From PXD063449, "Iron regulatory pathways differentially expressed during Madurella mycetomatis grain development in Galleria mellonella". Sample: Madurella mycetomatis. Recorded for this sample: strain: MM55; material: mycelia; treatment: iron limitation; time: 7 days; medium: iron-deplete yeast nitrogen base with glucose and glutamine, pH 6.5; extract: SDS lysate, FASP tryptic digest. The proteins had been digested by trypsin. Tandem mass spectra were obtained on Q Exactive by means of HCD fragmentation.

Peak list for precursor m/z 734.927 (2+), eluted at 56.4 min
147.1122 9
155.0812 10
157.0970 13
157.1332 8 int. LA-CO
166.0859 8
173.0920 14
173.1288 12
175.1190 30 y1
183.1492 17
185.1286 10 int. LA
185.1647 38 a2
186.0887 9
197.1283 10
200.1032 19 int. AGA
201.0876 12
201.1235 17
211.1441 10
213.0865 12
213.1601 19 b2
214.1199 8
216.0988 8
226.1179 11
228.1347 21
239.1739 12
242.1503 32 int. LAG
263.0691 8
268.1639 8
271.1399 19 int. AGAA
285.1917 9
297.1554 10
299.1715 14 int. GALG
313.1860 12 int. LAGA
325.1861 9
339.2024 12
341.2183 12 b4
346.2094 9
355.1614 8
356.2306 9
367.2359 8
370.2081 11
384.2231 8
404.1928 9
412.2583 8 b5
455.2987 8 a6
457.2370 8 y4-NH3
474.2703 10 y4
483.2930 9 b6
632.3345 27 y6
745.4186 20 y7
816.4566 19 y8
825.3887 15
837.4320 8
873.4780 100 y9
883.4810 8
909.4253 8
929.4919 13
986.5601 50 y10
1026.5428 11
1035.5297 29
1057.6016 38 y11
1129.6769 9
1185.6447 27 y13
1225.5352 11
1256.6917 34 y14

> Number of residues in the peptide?
Its length is 16 residues.

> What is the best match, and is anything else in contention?
1. VLAGAALGALGTEVAR - 99%

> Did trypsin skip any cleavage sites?
There are none.

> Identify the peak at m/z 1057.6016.
For m/z 1057.6016, the assignment is y11: the last 11 residues (ALGALGTEVAR), charge 1+.

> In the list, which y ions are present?
y1, y4, y6, y7, y8, y9, y10, y11, y13 and y14.